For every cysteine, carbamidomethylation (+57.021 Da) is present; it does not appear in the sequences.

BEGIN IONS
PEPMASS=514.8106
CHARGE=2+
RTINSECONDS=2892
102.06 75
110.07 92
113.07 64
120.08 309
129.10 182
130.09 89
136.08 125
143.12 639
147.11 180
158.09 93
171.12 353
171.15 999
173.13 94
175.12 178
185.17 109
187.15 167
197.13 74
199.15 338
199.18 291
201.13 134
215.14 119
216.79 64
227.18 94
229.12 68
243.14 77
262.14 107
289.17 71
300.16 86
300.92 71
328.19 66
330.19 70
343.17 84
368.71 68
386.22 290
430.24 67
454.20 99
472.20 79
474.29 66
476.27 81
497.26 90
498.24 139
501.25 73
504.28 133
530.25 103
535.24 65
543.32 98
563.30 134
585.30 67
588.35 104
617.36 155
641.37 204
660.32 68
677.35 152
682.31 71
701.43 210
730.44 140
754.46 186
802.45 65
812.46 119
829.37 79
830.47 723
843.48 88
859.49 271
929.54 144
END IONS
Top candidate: VVELNDLVK
ID confidence: high, 99%
Elemental formula: C46H81N11O15
Monoisotopic mass: 1027.5914 Da
Backbone bonds with an ion: 6 of 8
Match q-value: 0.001
Source protein: Large ribosomal subunit protein bL12 (rplL, A0A1D2L462)
Position in protein: 17-25
Taxon: Brochothrix thermosphacta
Neutral mass: 1027.607 Da
Cleavage: one end was not made by the enzyme
Residues the ladder does not order: D6-V8
Identified fragments:
- a2, 171.15
- y7, 830.47
- b2, 199.15
- y6, 701.43
- y1-H2O, 129.10
- y1, 147.11
- y8, 929.54
- y7-H2O, 812.46
- y5, 588.35
- y1-NH3, 130.09
- internal LND, 343.17
- imm(E), 102.06
- b3, 328.19
- y4, 474.29

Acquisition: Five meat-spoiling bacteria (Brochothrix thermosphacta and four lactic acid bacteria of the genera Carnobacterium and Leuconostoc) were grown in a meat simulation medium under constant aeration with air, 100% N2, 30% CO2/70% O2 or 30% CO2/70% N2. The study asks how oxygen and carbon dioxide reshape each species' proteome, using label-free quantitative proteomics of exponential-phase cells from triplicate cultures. The sample: material: bacterial cells; medium: meat simulation medium; time: exponential growth phase. Cleavage enzyme: trypsin. The instrument was Q Exactive HF-X, and the fragmentation method was HCD.